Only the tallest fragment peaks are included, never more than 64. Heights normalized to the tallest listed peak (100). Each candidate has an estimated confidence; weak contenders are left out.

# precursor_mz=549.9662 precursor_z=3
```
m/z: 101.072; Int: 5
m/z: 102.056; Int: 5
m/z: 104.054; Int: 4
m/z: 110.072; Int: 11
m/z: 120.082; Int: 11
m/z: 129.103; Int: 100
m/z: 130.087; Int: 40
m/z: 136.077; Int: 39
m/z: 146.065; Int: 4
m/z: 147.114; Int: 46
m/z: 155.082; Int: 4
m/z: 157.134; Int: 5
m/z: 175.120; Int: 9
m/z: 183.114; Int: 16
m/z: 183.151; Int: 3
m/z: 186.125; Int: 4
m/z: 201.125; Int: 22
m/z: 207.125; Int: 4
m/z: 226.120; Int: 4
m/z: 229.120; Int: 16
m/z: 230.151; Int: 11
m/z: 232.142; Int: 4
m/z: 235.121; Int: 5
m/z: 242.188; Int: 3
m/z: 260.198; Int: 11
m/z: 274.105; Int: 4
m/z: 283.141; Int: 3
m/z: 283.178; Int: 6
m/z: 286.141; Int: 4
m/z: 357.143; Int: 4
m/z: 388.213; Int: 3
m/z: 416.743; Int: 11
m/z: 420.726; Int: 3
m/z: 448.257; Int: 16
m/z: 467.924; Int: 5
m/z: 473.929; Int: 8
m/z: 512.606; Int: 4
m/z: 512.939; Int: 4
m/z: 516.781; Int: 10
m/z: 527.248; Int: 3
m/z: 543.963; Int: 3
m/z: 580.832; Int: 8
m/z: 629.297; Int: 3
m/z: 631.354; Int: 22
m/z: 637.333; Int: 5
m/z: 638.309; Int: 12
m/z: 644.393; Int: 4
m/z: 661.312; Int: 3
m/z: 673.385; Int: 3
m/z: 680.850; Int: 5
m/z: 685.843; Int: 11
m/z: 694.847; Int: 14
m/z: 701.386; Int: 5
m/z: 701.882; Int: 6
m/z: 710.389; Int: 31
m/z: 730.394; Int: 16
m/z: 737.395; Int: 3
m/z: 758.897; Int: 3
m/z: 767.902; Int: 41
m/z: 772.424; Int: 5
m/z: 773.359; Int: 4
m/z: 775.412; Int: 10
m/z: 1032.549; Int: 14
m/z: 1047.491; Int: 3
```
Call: LDGTTKAEDRGMLLK (confidence 99%)
Modified residues: none | Calculated monoisotopic mass: 1646.8662 Da | Precursor mass error: +6.4 ppm | Intensity explained: 66% | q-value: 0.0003 | Protein: SWI/SNF-related matrix-associated actin-dependent regulator of chromatin subfamily A member 4 (SMARCA4, P51532) | Position in protein: 1126-1140 | Species: Homo sapiens | Neutral mass: 1646.877 Da | Order not shown by the fragments: A7-E8, D9-M12
Annotation:
| m/z | ion |
|---|---|
| 147.114 | y1 |
| 260.198 | y2 |
| 416.743 | y7^2 |
| 1032.549 | y9 |
| 516.781 | y9^2 |
| 580.832 | y10^2 |
| 631.354 | y11^2 |
| 710.389 | y13^2 |
| 473.929 | y13^3 |
| 767.902 | y14^2 |
| 229.120 | b2 |
| 286.141 | b3 |
| 638.309 | b12^2 |
| 694.847 | b13^2 |
| 129.103 | y1-H2O |
| 130.087 | y1-NH3 |
| 242.188 | y2-H2O |
| 701.386 | y13-H2O^2 |
| 701.882 | y13-NH3^2 |
| 758.897 | y14-H2O^2 |
| 629.297 | b12-H2O^2 |
| 685.843 | b13-H2O^2 |
| 201.125 | a2 |
| 543.963 | precursor-H2O^3 |
| 230.151 | internal-TK |
| 274.105 | internal-DGT |
| 102.056 | Imm-E |
| 104.054 | Imm-M |

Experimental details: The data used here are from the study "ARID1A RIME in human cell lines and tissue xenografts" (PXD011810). The sample material stems from Homo sapiens. Protease for the digest: trypsin. Ions fragmented via HCD.